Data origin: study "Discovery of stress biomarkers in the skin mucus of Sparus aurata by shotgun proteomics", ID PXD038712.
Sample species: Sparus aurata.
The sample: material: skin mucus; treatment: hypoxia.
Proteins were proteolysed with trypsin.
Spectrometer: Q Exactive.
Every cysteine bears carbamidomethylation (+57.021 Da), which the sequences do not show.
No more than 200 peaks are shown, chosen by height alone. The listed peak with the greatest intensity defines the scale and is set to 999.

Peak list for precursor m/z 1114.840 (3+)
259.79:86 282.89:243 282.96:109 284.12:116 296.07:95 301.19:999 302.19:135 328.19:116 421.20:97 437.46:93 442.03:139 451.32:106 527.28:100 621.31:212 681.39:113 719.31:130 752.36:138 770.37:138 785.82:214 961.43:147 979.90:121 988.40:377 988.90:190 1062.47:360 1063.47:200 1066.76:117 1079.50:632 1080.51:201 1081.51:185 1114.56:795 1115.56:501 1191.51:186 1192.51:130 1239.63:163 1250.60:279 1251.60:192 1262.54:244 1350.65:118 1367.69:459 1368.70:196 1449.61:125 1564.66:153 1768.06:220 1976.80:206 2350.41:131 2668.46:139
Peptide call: VVEAQNEVNKQQPADEDGEAETNQDSSEPGK (90%)
Chemical formula: C134H212N40O60
Matched intensity: 47%
Bonds covered: 11 of 30
Protein match: Synapse-associated protein 1 (SYAP1, A0A671TFG9)
Location: 33-63
Labelled peaks: 301.19: y3 | 719.31: y7 | 961.43: y9 | 1062.47: y10 | 1191.51: y11 | 1262.54: y12 | 988.40: y19^2 | 328.19: b3 | 527.28: b5 | 770.37: b7 | 1239.63: b11 | 1367.69: b12 | 979.90: y19-NH3^2 | 752.36: b7-H2O | 1350.65: b12-NH3 | 284.12: internal PAD | 302.19: y3 isotope | 988.90: y19^2 isotope | 1063.47: y10 isotope | 1192.51: y11 isotope | 1368.70: b12 isotope